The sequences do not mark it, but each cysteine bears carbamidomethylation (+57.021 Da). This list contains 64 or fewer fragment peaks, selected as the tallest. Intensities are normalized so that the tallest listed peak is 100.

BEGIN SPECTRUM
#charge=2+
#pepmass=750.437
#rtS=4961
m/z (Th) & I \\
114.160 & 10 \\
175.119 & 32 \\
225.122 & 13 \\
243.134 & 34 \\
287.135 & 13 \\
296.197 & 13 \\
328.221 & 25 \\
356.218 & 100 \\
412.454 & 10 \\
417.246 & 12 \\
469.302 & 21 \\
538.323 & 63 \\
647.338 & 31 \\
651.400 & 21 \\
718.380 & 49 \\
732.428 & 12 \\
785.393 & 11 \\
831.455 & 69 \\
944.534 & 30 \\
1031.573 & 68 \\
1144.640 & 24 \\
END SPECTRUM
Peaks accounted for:
- 175.119: y1
- 225.122: b2-H2O
- 243.134: b2
- 287.135: y2-NH3
- 328.221: a3
- 356.218: b3
- 417.246: y3
- 469.302: b4
- 538.323: b5-H2O
- 647.338: y5
- 651.400: b6-H2O
- 718.380: y6
- 831.455: y7
- 944.534: y8
- 1031.573: y9
Putative IDs:
1. [Formyl]-TLLLSLLATEIER, 0.90
Share of listed intensity explained: 88%
Bond coverage: 9 of 12
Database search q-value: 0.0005
Measured neutral mass: 1498.859 Da
Residues the ladder does not order: T1-L2, T9-E10, I11-E12

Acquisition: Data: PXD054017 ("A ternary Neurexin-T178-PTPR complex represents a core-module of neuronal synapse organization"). Species in the dataset: Mus musculus and Rattus norvegicus. Proteolysis was carried out with trypsin.